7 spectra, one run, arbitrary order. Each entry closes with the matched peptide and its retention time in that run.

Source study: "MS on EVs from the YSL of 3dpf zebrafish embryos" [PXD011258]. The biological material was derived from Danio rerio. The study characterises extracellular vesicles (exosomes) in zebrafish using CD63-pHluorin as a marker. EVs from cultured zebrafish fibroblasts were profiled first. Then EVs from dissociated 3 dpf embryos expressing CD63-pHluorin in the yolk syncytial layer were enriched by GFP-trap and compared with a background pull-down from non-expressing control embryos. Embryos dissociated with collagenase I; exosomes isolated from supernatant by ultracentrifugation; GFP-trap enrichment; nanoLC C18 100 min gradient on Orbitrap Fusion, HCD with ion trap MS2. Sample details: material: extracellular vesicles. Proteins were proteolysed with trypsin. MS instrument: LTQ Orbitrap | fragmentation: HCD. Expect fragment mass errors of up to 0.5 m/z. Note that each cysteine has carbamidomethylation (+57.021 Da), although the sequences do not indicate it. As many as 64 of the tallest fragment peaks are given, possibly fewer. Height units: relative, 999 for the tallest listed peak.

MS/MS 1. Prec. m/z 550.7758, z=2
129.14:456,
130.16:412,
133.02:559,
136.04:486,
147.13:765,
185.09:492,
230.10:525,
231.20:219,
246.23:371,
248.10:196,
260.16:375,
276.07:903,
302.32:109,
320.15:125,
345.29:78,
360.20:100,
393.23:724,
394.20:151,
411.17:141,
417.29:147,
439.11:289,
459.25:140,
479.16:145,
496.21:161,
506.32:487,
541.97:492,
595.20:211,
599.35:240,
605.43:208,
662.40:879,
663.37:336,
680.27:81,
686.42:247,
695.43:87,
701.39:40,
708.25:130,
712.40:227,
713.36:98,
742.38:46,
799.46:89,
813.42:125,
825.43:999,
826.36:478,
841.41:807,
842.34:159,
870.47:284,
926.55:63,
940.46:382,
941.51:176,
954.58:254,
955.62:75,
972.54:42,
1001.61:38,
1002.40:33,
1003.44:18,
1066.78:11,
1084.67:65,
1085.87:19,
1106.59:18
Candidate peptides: {"CDYGVIFVK": "99%"}
Interpreted peaks:
129.14:456 y1-H2O,
130.16:412 ?,
133.02:559 a1,
136.04:486 imm. Y,
147.13:765 y1,
185.09:492 ?,
230.10:525 ?,
231.20:219 ?,
246.23:371 y2,
248.10:196 a2,
260.16:375 ?,
276.07:903 b2,
302.32:109 ?,
320.15:125 ?,
345.29:78 ?,
360.20:100 ?,
393.23:724 y3,
394.20:151 y3 M+1,
411.17:141 a3,
417.29:147 ?,
439.11:289 b3,
459.25:140 ?,
479.16:145 ?,
496.21:161 b4,
506.32:487 y4,
541.97:492 prec-H2O^2,
595.20:211 b5,
599.35:240 ?,
605.43:208 y5,
662.40:879 y6,
663.37:336 y6 M+1,
680.27:81 a6,
686.42:247 ?,
695.43:87 ?,
701.39:40 ?,
708.25:130 b6,
712.40:227 ?,
713.36:98 ?,
742.38:46 ?,
799.46:89 ?,
813.42:125 ?,
825.43:999 y7,
826.36:478 y7 M+1,
841.41:807 ?,
842.34:159 ?,
870.47:284 ?,
926.55:63 a8,
940.46:382 y8,
941.51:176 y8 M+1,
954.58:254 b8,
955.62:75 b8 M+1,
972.54:42 ?,
1001.61:38 ?,
1002.40:33 ?,
1003.44:18 ?,
1066.78:11 ?,
1084.67:65 ?,
1085.87:19 ?,
1106.59:18 ?
tR = 76.5 min

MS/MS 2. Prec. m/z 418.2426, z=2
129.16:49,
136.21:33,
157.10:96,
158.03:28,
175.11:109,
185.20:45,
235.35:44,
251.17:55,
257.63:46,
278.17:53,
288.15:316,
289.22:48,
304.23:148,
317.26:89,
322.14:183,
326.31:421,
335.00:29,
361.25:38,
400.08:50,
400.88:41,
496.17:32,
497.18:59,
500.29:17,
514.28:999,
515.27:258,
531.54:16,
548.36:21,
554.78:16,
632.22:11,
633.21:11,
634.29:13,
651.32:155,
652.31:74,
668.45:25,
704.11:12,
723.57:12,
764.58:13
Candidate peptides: {"ALHPELR": "99%"}
Interpreted peaks:
129.16:49 ?,
136.21:33 ?,
157.10:96 a2 or y1-H2O,
158.03:28 ?,
175.11:109 y1,
185.20:45 b2,
235.35:44 ?,
251.17:55 ?,
257.63:46 y4^2,
278.17:53 ?,
288.15:316 y2,
289.22:48 ?,
304.23:148 b3-H2O,
317.26:89 y5-H2O^2,
322.14:183 b3,
326.31:421 y5^2,
335.00:29 ?,
361.25:38 ?,
400.08:50 ?,
400.88:41 ?,
496.17:32 y4-H2O,
497.18:59 y4-NH3,
500.29:17 ?,
514.28:999 y4,
515.27:258 y4 M+1,
531.54:16 ?,
548.36:21 b5,
554.78:16 ?,
632.22:11 ?,
633.21:11 ?,
634.29:13 ?,
651.32:155 y5,
652.31:74 y5 M+1,
668.45:25 ?,
704.11:12 ?,
723.57:12 ?,
764.58:13 ?
tR = 27.4 min

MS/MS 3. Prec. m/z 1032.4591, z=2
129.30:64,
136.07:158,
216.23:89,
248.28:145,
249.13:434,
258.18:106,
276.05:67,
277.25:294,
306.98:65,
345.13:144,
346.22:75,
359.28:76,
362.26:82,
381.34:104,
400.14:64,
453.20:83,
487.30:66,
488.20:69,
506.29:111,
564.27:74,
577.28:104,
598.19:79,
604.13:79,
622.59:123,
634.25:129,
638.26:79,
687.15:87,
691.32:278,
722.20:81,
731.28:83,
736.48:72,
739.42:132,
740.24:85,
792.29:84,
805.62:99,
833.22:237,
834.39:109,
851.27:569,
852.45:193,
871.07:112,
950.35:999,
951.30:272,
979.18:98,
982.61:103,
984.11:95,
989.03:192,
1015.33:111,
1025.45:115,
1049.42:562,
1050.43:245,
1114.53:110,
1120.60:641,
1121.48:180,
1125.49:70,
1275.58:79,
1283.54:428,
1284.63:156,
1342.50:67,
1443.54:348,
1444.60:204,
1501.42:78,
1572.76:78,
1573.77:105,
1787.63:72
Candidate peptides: {"YLSQECYAVVCGGAEETK": "99%"}
Interpreted peaks:
129.30:64 ?,
136.07:158 ?,
216.23:89 ?,
248.28:145 y2,
249.13:434 a2,
258.18:106 ?,
276.05:67 ?,
277.25:294 b2,
306.98:65 ?,
345.13:144 ?,
346.22:75 ?,
359.28:76 y3-H2O,
362.26:82 ?,
381.34:104 ?,
400.14:64 ?,
453.20:83 ?,
487.30:66 ?,
488.20:69 y4-H2O,
506.29:111 y4,
564.27:74 ?,
577.28:104 y5,
598.19:79 ?,
604.13:79 b5-NH3,
622.59:123 ?,
634.25:129 y6,
638.26:79 ?,
687.15:87 ?,
691.32:278 y7,
722.20:81 y13^2,
731.28:83 ?,
736.48:72 ?,
739.42:132 ?,
740.24:85 ?,
792.29:84 ?,
805.62:99 ?,
833.22:237 y8-H2O,
834.39:109 y8-H2O M+1,
851.27:569 y8,
852.45:193 y8 M+1,
871.07:112 ?,
950.35:999 y9,
951.30:272 y9 M+1,
979.18:98 ?,
982.61:103 ?,
984.11:95 ?,
989.03:192 ?,
1015.33:111 b8,
1025.45:115 ?,
1049.42:562 y10,
1050.43:245 y10 M+1,
1114.53:110 b9,
1120.60:641 y11,
1121.48:180 y11 M+1,
1125.49:70 ?,
1275.58:79 ?,
1283.54:428 y12,
1284.63:156 y12 M+1,
1342.50:67 ?,
1443.54:348 y13,
1444.60:204 y13 M+1,
1501.42:78 ?,
1572.76:78 y14,
1573.77:105 ?,
1787.63:72 y16
tR = 60.7 min

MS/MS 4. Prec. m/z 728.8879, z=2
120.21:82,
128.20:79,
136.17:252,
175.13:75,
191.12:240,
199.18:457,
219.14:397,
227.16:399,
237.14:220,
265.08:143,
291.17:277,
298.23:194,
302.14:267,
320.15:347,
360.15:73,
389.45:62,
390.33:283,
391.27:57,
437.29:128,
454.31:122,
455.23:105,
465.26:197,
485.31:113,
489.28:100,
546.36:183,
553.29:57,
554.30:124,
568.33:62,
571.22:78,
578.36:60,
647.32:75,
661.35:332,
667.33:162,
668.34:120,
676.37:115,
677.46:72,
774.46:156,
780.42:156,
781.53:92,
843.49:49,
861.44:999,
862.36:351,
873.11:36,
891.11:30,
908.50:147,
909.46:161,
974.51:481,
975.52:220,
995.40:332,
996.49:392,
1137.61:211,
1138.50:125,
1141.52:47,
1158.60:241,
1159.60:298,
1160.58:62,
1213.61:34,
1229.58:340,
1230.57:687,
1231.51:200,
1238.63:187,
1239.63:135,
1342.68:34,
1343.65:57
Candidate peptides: {"AFTYISLDGVVSGK": "99%"}
Interpreted peaks:
120.21:82 imm. F,
128.20:79 ?,
136.17:252 imm. Y,
175.13:75 ?,
191.12:240 a2,
199.18:457 ?,
219.14:397 b2,
227.16:399 ?,
237.14:220 ?,
265.08:143 ?,
291.17:277 y3,
298.23:194 ?,
302.14:267 b3-H2O,
320.15:347 b3,
360.15:73 ?,
389.45:62 ?,
390.33:283 y4,
391.27:57 y4 M+1,
437.29:128 ?,
454.31:122 ?,
455.23:105 ?,
465.26:197 b4-H2O,
485.31:113 ?,
489.28:100 y5,
546.36:183 y6,
553.29:57 ?,
554.30:124 ?,
568.33:62 a5,
571.22:78 ?,
578.36:60 b5-H2O,
647.32:75 ?,
661.35:332 y7,
667.33:162 ?,
668.34:120 ?,
676.37:115 ?,
677.46:72 ?,
774.46:156 y8,
780.42:156 ?,
781.53:92 ?,
843.49:49 y9-H2O,
861.44:999 y9,
862.36:351 y9 M+1,
873.11:36 ?,
891.11:30 ?,
908.50:147 ?,
909.46:161 ?,
974.51:481 y10,
975.52:220 y10 M+1,
995.40:332 ?,
996.49:392 ?,
1137.61:211 y11,
1138.50:125 y11 M+1,
1141.52:47 ?,
1158.60:241 ?,
1159.60:298 ?,
1160.58:62 ?,
1213.61:34 ?,
1229.58:340 ?,
1230.57:687 ?,
1231.51:200 ?,
1238.63:187 y12,
1239.63:135 y12 M+1,
1342.68:34 ?,
1343.65:57 ?
tR = 96.8 min

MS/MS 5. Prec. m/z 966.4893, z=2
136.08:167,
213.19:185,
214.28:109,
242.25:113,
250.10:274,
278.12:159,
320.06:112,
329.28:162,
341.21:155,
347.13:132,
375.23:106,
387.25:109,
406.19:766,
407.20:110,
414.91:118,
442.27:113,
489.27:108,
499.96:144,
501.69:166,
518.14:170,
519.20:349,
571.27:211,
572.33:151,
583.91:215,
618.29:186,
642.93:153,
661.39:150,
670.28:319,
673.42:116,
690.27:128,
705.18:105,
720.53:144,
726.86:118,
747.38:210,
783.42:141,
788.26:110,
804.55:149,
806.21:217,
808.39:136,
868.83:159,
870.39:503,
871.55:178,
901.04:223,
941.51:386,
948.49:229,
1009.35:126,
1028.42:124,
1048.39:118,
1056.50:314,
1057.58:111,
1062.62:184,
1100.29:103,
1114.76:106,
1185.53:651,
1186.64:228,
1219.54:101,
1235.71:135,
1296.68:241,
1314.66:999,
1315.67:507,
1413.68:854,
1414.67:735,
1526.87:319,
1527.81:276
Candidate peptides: {"NYQIVEEDASLVEIGPR": "99%"}
Interpreted peaks:
136.08:167 imm. Y,
213.19:185 ?,
214.28:109 ?,
242.25:113 ?,
250.10:274 a2,
278.12:159 b2,
320.06:112 ?,
329.28:162 y3,
341.21:155 ?,
347.13:132 ?,
375.23:106 ?,
387.25:109 ?,
406.19:766 b3,
407.20:110 b3 M+1,
414.91:118 ?,
442.27:113 y4,
489.27:108 ?,
499.96:144 ?,
501.69:166 ?,
518.14:170 ?,
519.20:349 b4,
571.27:211 y5,
572.33:151 ?,
583.91:215 ?,
618.29:186 b5,
642.93:153 ?,
661.39:150 ?,
670.28:319 y6,
673.42:116 ?,
690.27:128 ?,
705.18:105 ?,
720.53:144 ?,
726.86:118 ?,
747.38:210 b6,
783.42:141 y7,
788.26:110 ?,
804.55:149 ?,
806.21:217 ?,
808.39:136 ?,
868.83:159 ?,
870.39:503 y8,
871.55:178 y8 M+1,
901.04:223 ?,
941.51:386 y9,
948.49:229 ?,
1009.35:126 ?,
1028.42:124 ?,
1048.39:118 ?,
1056.50:314 y10,
1057.58:111 y10 M+1,
1062.62:184 ?,
1100.29:103 ?,
1114.76:106 ?,
1185.53:651 y11,
1186.64:228 y11 M+1,
1219.54:101 ?,
1235.71:135 ?,
1296.68:241 ?,
1314.66:999 y12,
1315.67:507 y12 M+1,
1413.68:854 y13,
1414.67:735 y13 M+1,
1526.87:319 y14,
1527.81:276 y14 M+1
tR = 95.1 min

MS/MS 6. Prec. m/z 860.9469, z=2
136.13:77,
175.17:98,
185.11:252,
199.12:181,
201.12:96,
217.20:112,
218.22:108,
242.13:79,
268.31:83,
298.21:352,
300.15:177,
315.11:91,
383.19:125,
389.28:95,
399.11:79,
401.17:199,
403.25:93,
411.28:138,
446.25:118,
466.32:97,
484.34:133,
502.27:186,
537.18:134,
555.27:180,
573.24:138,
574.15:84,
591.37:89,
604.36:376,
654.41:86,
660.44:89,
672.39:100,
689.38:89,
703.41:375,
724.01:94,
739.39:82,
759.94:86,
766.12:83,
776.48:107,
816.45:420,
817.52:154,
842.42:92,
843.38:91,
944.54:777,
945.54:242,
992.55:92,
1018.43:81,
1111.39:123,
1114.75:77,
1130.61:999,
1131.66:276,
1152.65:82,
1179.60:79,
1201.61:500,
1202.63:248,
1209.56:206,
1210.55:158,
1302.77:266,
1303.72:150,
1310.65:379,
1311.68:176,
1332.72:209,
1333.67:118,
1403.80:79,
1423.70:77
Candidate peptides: {"DTTTTAWQIVSATVAR": "99%"}
Interpreted peaks:
136.13:77 ?,
175.17:98 y1,
185.11:252 ?,
199.12:181 b2-H2O,
201.12:96 ?,
217.20:112 b2,
218.22:108 ?,
242.13:79 ?,
268.31:83 ?,
298.21:352 ?,
300.15:177 b3-H2O,
315.11:91 ?,
383.19:125 ?,
389.28:95 ?,
399.11:79 ?,
401.17:199 b4-H2O,
403.25:93 ?,
411.28:138 ?,
446.25:118 y4,
466.32:97 ?,
484.34:133 ?,
502.27:186 b5-H2O,
537.18:134 ?,
555.27:180 ?,
573.24:138 b6-H2O,
574.15:84 ?,
591.37:89 b6,
604.36:376 y6,
654.41:86 ?,
660.44:89 ?,
672.39:100 ?,
689.38:89 ?,
703.41:375 y7,
724.01:94 ?,
739.39:82 ?,
759.94:86 ?,
766.12:83 ?,
776.48:107 ?,
816.45:420 y8,
817.52:154 y8 M+1,
842.42:92 ?,
843.38:91 ?,
944.54:777 y9,
945.54:242 y9 M+1,
992.55:92 ?,
1018.43:81 b9,
1111.39:123 ?,
1114.75:77 ?,
1130.61:999 y10,
1131.66:276 y10 M+1,
1152.65:82 ?,
1179.60:79 ?,
1201.61:500 y11,
1202.63:248 y11 M+1,
1209.56:206 ?,
1210.55:158 ?,
1302.77:266 y12,
1303.72:150 y12 M+1,
1310.65:379 ?,
1311.68:176 ?,
1332.72:209 ?,
1333.67:118 ?,
1403.80:79 y13,
1423.70:77 ?
tR = 112.1 min

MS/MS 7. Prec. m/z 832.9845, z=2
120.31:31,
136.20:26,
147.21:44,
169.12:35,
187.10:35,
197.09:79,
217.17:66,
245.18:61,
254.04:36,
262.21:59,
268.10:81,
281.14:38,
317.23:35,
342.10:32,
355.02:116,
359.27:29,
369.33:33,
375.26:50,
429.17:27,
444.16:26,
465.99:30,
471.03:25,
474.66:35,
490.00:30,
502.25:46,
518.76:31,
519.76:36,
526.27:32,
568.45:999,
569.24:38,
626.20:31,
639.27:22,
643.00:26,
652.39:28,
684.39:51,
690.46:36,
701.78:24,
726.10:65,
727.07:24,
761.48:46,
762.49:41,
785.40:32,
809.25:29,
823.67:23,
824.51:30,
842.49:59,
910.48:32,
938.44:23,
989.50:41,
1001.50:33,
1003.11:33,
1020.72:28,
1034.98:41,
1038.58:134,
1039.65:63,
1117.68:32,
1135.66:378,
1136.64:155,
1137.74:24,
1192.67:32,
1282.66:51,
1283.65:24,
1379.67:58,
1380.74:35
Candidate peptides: {"LTAPFPPVGTPIVLDK": "99%"}
Interpreted peaks:
120.31:31 ?,
136.20:26 ?,
147.21:44 y1,
169.12:35 ?,
187.10:35 a2,
197.09:79 b2-H2O,
217.17:66 ?,
245.18:61 y2-NH3,
254.04:36 ?,
262.21:59 y2,
268.10:81 b3-H2O,
281.14:38 ?,
317.23:35 ?,
342.10:32 ?,
355.02:116 ?,
359.27:29 ?,
369.33:33 ?,
375.26:50 y3,
429.17:27 ?,
444.16:26 ?,
465.99:30 ?,
471.03:25 ?,
474.66:35 ?,
490.00:30 ?,
502.25:46 a5,
518.76:31 ?,
519.76:36 y10^2,
526.27:32 ?,
568.45:999 y11^2,
569.24:38 ?,
626.20:31 ?,
639.27:22 ?,
643.00:26 ?,
652.39:28 ?,
684.39:51 y6,
690.46:36 y13^2,
701.78:24 ?,
726.10:65 y14^2,
727.07:24 ?,
761.48:46 ?,
762.49:41 ?,
785.40:32 y7,
809.25:29 ?,
823.67:23 ?,
824.51:30 ?,
842.49:59 y8,
910.48:32 ?,
938.44:23 ?,
989.50:41 ?,
1001.50:33 ?,
1003.11:33 ?,
1020.72:28 ?,
1034.98:41 ?,
1038.58:134 y10,
1039.65:63 y10 M+1,
1117.68:32 y11-H2O,
1135.66:378 y11,
1136.64:155 y11 M+1,
1137.74:24 ?,
1192.67:32 ?,
1282.66:51 y12,
1283.65:24 y12 M+1,
1379.67:58 ?,
1380.74:35 ?
tR = 111.1 min